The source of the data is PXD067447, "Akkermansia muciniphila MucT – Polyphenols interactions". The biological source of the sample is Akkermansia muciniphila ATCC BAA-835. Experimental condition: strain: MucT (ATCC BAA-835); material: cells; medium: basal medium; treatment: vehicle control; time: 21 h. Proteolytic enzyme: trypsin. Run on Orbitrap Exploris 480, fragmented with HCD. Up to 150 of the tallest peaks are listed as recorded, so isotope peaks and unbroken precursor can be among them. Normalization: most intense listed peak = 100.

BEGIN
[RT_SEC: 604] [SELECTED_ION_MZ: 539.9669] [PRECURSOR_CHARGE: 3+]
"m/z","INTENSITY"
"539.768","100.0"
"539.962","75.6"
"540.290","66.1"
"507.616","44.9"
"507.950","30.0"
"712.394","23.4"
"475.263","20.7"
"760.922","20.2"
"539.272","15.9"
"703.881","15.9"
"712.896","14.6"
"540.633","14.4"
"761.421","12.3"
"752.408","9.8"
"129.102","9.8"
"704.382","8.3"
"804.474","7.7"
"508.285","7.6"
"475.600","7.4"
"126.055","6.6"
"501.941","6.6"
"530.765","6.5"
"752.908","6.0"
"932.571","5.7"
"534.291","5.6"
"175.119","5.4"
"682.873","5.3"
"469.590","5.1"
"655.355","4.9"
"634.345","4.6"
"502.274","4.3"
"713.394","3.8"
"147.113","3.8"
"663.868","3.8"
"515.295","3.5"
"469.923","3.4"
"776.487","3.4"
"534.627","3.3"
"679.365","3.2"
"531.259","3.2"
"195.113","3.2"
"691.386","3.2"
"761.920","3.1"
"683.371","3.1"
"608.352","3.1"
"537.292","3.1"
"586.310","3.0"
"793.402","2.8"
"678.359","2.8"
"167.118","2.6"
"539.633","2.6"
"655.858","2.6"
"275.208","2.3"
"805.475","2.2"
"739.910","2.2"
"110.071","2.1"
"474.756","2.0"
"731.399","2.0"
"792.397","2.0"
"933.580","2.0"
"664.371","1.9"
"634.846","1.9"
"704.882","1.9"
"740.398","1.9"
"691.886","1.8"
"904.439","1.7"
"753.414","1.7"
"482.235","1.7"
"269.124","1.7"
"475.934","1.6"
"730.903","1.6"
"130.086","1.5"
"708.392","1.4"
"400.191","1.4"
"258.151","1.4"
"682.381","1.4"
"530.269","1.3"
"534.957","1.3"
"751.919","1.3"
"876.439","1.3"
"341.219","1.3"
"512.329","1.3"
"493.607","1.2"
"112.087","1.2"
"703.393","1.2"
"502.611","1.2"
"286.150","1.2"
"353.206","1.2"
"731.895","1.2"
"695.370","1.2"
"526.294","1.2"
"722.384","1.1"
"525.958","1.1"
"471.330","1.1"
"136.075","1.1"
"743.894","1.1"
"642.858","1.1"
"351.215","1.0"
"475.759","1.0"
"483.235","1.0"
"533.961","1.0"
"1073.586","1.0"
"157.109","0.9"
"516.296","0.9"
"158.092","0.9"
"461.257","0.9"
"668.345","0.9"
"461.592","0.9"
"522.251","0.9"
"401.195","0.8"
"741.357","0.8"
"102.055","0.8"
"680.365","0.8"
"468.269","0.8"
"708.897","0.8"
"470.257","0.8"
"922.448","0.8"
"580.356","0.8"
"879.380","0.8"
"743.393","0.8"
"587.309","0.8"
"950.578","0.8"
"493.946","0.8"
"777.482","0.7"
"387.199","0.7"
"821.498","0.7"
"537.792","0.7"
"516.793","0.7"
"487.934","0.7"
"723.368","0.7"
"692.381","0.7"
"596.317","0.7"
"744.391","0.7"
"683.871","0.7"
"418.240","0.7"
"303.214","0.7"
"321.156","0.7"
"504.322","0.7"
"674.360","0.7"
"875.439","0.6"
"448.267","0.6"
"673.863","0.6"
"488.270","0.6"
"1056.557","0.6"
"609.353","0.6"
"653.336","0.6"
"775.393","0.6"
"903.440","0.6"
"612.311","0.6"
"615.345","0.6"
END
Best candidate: PPPPRPPHRPQWR
Confidence: high
Modified residues: none | Molecular formula: C75H112N26O15 | Calculated monoisotopic mass: 1616.8800 Da | Bonds covered: 7 of 12 | Species: Akkermansia muciniphila | Measured neutral mass: 1616.879 Da | Peptide ends: one end was not made by the enzyme | Residues whose order the peaks leave open: P6-R9, P10-W12
What each peak is: imm. H (110.071); imm. R-NH3 (112.087); y1-H2O (157.109); y1-NH3 (158.092); a2 (167.118); y1 (175.119); b2 (195.113); int(PPR) (351.215); int(PPPR) (448.267); y11³⁺ (475.263); y11³⁺ iso1 (475.600); y11³⁺ iso2 (475.934); int(RPPH) (488.270); y12³⁺ (507.616); y12³⁺ iso1 (507.950); y12³⁺ iso2 (508.285); precursor-H2O³⁺ (533.961); precursor-NH3³⁺ (534.291); precursor-NH3³⁺ iso1 (534.627); precursor-NH3³⁺ iso2 (534.957); y8²⁺ (537.292); y8²⁺ iso1 (537.792); y4 (586.310); y4 iso1 (587.309); y9²⁺ (615.345); y10-NH3²⁺ (655.355); y10-NH3²⁺ iso1 (655.858); y10²⁺ (663.868); y10²⁺ iso1 (664.371); int(PPRPPH) (682.381); y11-NH3²⁺ (703.881); y11-NH3²⁺ iso1 (704.382); y11-NH3²⁺ iso2 (704.882); y11²⁺ (712.394); y11²⁺ iso1 (712.896); y11²⁺ iso2 (713.394); b12²⁺ (722.384); y12-NH3²⁺ (752.408); y12-NH3²⁺ iso1 (752.908); y12-NH3²⁺ iso2 (753.414); y12²⁺ (760.922); y12²⁺ iso1 (761.421); y12²⁺ iso2 (761.920); y8-NH3 (1056.557)